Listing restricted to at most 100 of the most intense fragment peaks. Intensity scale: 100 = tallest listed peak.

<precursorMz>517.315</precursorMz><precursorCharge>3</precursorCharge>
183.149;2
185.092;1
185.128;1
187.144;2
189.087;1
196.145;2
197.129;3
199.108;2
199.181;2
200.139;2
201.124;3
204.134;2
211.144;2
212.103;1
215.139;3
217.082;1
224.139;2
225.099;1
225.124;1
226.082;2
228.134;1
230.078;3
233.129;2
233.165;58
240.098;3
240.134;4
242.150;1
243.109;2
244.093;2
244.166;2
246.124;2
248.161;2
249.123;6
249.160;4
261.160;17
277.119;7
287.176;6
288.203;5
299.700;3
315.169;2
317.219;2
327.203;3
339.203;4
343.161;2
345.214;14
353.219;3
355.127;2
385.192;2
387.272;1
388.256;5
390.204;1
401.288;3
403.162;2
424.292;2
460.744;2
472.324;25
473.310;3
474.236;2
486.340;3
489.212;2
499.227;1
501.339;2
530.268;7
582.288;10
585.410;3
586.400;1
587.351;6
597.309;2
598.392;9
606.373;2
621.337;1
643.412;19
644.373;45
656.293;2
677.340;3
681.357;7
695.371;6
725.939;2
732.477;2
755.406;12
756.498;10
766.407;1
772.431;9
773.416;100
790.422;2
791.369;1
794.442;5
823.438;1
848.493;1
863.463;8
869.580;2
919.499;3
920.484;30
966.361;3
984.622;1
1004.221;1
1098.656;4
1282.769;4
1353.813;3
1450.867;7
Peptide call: VPAALNN[+0.9840]LIGLKPTK
Conf.: 0.80
Other contenders: VPAALN[+0.9840]NLIGLKPTK 0.20
Peak annotations (first sequence):
b2	197.129
y2	248.161
y3-H2O	327.203
b4	339.203
y3	345.214
y4	473.310
y11(2+)	606.373
y6	643.412
b7	681.357
y14(2+)	725.939
y7	756.498
b8	794.442
y8	869.580
y10	1098.656
y12	1282.769
y13	1353.813
y14	1450.867

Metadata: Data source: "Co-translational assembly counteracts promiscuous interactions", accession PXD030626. Taxonomy: Saccharomyces cerevisiae. The sample: material: affinity pull-down eluate. Enzyme used for proteolysis: trypsin. Acquisition instrument: Orbitrap Fusion Lumos. Where isotope peaks gave a fragment's charge, it was converted to its singly charged m/z.